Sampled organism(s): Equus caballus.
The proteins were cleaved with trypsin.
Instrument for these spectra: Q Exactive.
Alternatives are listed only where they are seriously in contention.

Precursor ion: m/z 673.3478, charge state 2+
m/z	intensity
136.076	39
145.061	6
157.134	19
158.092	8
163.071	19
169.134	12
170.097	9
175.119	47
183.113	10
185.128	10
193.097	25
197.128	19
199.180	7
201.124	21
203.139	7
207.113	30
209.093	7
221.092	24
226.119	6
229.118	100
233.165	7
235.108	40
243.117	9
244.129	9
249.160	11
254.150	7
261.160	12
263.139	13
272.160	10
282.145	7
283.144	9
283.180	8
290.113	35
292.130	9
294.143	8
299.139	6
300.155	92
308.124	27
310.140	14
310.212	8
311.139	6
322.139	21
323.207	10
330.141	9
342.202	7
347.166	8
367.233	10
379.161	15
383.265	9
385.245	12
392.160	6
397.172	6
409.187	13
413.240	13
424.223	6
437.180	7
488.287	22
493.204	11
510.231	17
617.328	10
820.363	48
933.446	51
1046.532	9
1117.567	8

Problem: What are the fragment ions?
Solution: y1 (175.119), y3 (347.166), y4 (510.231), y6 (820.363), y7 (933.446), y8 (1046.532), y9 (1117.567), b2 (229.118), b3 (300.155), b4 (413.240), y1-17 (158.092), y3-17 (330.141), y4-17 (493.204), b3-18 (282.145), a2 (201.124), a3 (272.160), a4 (385.245), int(AI-28) (157.134), int(AI) (185.128), int(YG-28) (193.097), int(YG) (221.092), int(LF-28) (233.165), int(LF) (261.160), int(FY-28) (283.144), int(FY) (311.139), int(LFY) (424.223), Imm-Y (136.076)

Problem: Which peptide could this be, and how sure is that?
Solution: LDAILFYYGDR (90%)